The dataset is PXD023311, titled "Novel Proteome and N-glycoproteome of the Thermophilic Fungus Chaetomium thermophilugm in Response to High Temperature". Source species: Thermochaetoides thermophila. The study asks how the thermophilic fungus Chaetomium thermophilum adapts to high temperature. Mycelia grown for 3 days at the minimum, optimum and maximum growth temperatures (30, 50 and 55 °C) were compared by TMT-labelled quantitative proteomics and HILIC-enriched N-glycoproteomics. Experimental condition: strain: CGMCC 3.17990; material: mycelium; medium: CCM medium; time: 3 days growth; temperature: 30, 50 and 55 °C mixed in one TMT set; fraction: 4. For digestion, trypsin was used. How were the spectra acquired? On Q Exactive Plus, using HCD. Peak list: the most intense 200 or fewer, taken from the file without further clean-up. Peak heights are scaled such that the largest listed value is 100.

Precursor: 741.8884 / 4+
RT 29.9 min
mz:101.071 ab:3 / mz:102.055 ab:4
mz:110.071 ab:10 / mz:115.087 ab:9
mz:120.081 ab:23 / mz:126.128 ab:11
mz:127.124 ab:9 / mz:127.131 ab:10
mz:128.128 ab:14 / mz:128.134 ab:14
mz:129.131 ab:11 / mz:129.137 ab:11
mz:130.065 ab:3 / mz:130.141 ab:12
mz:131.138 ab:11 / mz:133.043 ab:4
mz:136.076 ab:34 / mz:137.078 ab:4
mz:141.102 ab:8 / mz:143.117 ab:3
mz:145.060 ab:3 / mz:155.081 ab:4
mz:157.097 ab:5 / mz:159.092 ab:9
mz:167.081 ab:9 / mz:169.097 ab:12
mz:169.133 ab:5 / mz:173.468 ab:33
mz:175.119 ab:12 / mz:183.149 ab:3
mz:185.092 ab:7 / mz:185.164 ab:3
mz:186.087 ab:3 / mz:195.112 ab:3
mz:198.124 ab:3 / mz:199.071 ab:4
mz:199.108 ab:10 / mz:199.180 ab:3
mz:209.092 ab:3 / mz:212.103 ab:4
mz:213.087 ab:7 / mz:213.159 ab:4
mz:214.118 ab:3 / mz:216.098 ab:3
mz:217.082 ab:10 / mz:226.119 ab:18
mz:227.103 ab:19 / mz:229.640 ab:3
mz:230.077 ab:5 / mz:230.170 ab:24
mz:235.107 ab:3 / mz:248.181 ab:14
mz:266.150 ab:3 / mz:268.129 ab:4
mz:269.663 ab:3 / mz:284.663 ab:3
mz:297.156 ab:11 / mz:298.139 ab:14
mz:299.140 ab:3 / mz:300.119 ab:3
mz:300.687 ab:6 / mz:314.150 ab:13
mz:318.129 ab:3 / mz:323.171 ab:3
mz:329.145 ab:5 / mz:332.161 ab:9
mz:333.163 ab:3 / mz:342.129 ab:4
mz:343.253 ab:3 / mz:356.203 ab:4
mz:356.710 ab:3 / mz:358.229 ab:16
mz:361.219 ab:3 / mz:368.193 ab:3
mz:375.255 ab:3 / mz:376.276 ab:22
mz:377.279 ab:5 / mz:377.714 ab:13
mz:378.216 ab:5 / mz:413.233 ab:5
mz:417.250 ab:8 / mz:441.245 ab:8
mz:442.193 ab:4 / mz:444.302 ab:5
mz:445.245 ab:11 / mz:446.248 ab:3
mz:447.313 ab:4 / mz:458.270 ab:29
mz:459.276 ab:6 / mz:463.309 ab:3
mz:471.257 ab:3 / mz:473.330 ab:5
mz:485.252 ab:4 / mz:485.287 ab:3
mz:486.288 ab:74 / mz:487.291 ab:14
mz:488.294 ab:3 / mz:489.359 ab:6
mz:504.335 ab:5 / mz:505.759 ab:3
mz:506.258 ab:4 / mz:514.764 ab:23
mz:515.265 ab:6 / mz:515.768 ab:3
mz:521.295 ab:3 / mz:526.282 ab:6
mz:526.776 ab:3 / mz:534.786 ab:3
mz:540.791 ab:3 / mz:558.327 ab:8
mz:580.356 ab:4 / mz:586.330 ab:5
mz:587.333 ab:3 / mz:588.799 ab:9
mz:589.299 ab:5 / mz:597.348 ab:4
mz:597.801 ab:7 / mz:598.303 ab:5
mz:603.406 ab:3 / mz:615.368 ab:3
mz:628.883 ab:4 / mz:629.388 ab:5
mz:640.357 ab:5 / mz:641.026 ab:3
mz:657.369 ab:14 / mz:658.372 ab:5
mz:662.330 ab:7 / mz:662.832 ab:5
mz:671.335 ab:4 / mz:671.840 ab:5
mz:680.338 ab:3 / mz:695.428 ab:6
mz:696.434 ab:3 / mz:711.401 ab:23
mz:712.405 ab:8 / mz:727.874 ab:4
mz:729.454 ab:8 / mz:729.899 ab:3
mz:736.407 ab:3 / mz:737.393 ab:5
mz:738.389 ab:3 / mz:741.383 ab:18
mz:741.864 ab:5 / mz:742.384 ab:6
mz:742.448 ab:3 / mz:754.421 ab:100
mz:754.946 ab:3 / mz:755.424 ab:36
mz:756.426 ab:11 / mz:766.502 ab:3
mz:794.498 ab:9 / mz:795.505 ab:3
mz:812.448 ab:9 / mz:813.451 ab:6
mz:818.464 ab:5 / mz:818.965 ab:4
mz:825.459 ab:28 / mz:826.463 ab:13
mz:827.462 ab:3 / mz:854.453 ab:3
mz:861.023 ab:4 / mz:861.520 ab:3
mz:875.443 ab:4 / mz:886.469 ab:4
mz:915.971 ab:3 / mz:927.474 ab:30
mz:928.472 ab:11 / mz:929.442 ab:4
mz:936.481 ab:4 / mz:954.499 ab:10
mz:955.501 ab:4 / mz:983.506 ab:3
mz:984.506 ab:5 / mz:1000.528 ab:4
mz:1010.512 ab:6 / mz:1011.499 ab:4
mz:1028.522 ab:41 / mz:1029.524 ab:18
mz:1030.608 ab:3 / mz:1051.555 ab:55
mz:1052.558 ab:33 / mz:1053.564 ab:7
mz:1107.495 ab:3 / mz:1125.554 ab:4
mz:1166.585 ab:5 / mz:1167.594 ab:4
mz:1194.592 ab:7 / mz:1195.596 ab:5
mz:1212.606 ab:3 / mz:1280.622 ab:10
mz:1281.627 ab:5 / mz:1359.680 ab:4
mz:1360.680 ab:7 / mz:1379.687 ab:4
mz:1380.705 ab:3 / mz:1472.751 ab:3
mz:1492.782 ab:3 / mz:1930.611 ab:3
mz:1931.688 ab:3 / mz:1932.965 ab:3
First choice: [+229.1629]-QQPQTDTPSFIIVNDPEAPAQPSVR [99%]
Precursor error: +1.8 ppm | Matched intensity: 68% | Bonds covered: 21 of 24 | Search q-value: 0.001 | Protein: Uncharacterized protein (CTHT_0011520, G0S0W9) | Location: 1762-1786 | Residues the ladder does not order: P3-Q4, P8-S9, S23-V24
Interpreted peaks: y7 754.421, b2 486.288, y10 1051.555, b7 1028.522, y7 isotope 755.424, y10 isotope 1052.558, b6 927.474, y4 458.270, y8 825.459, intact tag 230.170, b4 711.401, imm F 120.081, int(PE) 227.103, int(QP) 226.119, b7 isotope 1029.524, b1 358.229, reporter 128.134, int(PEA) 298.139, reporter 128.128, y6 657.369, b2 isotope 487.291, y7²⁺ 377.714, y8 isotope 826.463, int(PSF-H2O) 314.150, reporter 130.141, y1 175.119, int(AP) 169.097, reporter 129.131, b6 isotope 928.472, int(PAQ) 297.156, reporter 131.138, reporter 126.128, int(PSFI) 445.245, y7 2nd isotope 756.426, reporter 129.137, int(TD) 217.082, y9 954.499, y12 1280.622, reporter 127.131, int(TP) 199.108, b5 812.448, int(PS-H2O) 167.081, int(PSF) 332.161, reporter 127.124, int(AP-CO) 141.102, int(PSFII) 558.327, y4-NH3 441.245, b4 isotope 712.405, b9-H2O 1194.592, int(PS) 185.092, int(DP) 213.087, y10 2nd isotope 1053.564, b7-H2O 1010.512, y4 isotope 459.276, b5 isotope 813.451, y10²⁺ 526.282, y5 586.330, int(ND) 230.077, y12 isotope 1281.627, int(VND) 329.145, y11 1166.585, y6 isotope 658.372, y7²⁺ isotope 378.216, b9-H2O isotope 1195.596, y8²⁺ 413.233, p-H2O⁴⁺ 737.393, int(PS-CO) 157.097, int(PQTD) 442.193, y9-H2O 936.481, int(DPE) 342.129, y9 isotope 955.501, a7 1000.528, int(IV) 213.159, y13 1379.687, b10 1359.680, imm E 102.055, b7-NH3 1011.499, y11 isotope 1167.594, int(TD-H2O) 199.071, int(SF) 235.107, int(QP-CO) 198.124, y4²⁺ 229.640, imm Q 101.071, int(PSF) isotope 333.163, y8 2nd isotope 827.462, int(APAQ) 368.193, b11 1472.751, int(TDT) 318.129, int(IV-CO) 185.164, y7-H2O 736.407, int(PE-H2O) 209.092, y14 1492.782, y5-H2O²⁺ 284.663, y3 361.219, int(VN) 214.118, b9 1212.606, int(PSFI) isotope 446.248, int(TDT-H2O) 300.119, int(PEA) isotope 299.140, b2 2nd isotope 488.294, y5 isotope 587.333